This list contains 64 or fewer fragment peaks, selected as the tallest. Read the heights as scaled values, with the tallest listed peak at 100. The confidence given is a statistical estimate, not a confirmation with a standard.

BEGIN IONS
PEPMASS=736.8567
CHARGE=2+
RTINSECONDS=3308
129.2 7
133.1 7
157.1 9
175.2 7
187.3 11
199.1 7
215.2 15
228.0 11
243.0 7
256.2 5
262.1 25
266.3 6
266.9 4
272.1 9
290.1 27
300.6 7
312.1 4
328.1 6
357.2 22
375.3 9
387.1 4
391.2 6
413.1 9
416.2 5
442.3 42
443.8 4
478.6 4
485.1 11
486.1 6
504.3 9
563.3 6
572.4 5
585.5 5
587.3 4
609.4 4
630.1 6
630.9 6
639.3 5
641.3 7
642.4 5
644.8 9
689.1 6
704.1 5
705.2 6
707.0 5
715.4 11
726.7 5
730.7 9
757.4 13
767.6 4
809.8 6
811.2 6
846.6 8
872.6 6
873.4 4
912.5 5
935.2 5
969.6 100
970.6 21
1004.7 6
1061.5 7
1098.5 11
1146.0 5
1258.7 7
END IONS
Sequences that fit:
- LTC(+57.02)EPDDSLPGLR, probability 0.99
Theoretical neutral mass: 1471.6977 Da
Mass error: +0.8 ppm
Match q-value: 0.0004
Precursor neutral mass: 1471.699 Da
Peaks accounted for:
157.1,y1-H2O
175.2,y1
187.3,a2
215.2,b2
357.2,b3-H2O
375.3,b3
442.3,y4
485.1,y9(2+)
504.3,b4
757.4,y7
872.6,y8
969.6,y9
970.6,y9+i
1098.5,y10
1258.7,y11

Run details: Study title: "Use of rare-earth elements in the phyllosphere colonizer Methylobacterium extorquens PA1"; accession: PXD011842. The sample material stems from Methylorubrum extorquens PA1. Conditions of this sample: strain: PA1; material: bacterial cells. Protease used: trypsin. The spectra come from Orbitrap Fusion, and fragmentation was by HCD. MS2 resolution: low (0.5 m/z tolerance).